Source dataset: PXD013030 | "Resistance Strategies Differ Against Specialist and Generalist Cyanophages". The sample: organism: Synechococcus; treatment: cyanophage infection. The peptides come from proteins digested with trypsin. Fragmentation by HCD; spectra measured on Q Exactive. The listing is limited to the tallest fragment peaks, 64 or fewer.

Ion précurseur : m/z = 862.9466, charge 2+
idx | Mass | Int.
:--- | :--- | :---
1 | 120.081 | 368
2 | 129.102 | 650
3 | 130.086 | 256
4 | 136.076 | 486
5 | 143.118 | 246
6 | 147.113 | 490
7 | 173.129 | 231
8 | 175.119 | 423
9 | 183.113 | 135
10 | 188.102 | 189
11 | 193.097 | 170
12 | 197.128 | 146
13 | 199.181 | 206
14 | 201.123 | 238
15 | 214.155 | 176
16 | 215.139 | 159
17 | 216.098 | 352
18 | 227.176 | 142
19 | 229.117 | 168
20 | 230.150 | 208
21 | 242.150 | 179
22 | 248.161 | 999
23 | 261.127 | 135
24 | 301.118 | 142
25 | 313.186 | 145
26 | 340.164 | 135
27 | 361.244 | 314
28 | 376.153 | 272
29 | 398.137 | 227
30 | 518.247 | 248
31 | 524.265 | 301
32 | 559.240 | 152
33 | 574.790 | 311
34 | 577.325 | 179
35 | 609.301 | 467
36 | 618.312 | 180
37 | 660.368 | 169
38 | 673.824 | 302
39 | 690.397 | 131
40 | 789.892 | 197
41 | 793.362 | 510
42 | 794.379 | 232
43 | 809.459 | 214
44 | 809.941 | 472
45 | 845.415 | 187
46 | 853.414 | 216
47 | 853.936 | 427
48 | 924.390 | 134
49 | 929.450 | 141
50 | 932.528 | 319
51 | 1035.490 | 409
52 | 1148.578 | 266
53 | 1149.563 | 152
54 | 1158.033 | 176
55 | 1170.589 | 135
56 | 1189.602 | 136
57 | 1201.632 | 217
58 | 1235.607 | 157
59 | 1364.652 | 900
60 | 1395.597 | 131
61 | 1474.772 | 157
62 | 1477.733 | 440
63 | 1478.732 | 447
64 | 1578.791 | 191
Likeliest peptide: [Carbamidomethyl]-YFRPGDIELSEITK, probability 55%
Observed mass: 1723.879 Da
Ions assigned: 147.11 is y1+ +K | 248.16 is y2+ +T | 361.24 is y3+ +I | 577.33 is y5+ +SE | 690.40 is y6+ +L | 932.53 is y8+ +IE | 1201.63 is y11+ +PGD | 524.27 is b3+ +[Carbamidomethyl]-YFR | 793.36 is b6+ +PGD | 1035.49 is b8+ +IE | 518.25 is b8++ | 1148.58 is b9+ +L | 574.79 is b9++ | 1235.61 is b10+ +S | 618.31 is b10++ | 1364.65 is b11+ +E | 1477.73 is b12+ +I | 1578.79 is b13+ +T | 789.89 is b13++ | 129.10 is y1-H2O+ | 130.09 is y1-NH3+ | 230.15 is y2-H2O+ | 609.30 is b10-H2O++ | 673.82 is b11-H2O++ | 193.10 is a1+ | 340.16 is a2+ | 853.94 is parent-H2O++ | 173.13 is int. LS-CO | 183.11 is int. LS-H2O | 197.13 is int. IT-H2O | 201.12 is int. LS | 215.14 is int. IT | 229.12 is int. DI | 120.08 is immonium F | 136.08 is immonium Y | 1478.73 is b12+ isotope